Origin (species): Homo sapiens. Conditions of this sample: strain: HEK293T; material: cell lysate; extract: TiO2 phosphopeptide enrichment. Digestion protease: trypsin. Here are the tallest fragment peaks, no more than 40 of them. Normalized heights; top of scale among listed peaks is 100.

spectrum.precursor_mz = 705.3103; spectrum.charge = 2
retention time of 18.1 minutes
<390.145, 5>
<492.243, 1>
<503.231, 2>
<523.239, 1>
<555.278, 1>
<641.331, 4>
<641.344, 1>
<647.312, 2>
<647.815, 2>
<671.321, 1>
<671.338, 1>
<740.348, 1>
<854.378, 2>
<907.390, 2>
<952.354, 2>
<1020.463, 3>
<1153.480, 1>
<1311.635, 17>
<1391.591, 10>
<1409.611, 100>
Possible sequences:
#1 KETVNS[+79.9663]PAIY[+79.9663]K 0.90
Calculated monoisotopic mass: 1408.6041 Da; Precursor error: +1.4 ppm; Explained intensity: 77%; Backbone bonds with an ion: 4 of 10; Protein match: Probable U3 small nucleolar RNA-associated protein 11 (UTP11, Q9Y3A2); Location: 236-246; Protein's organism: Homo sapiens; Measured neutral mass: 1408.606 Da; Residues whose order the peaks leave open: K1-V4, N5-S6, P7-A8, Y10-K11
Ion assignments: 390.15 = y2 +Y[+79.9663]K | 503.23 = y3 +I | 671.32 = y5 +PA | 952.35 = y7 +NS[+79.9663] | 907.39 = b8 | 1020.46 = b9 +I | 740.35 = y6-H3PO4 | 854.38 = y7-H3PO4 | 555.28 = b5-NH3 | 641.33 = b6-H3PO4 | 1409.61 = parent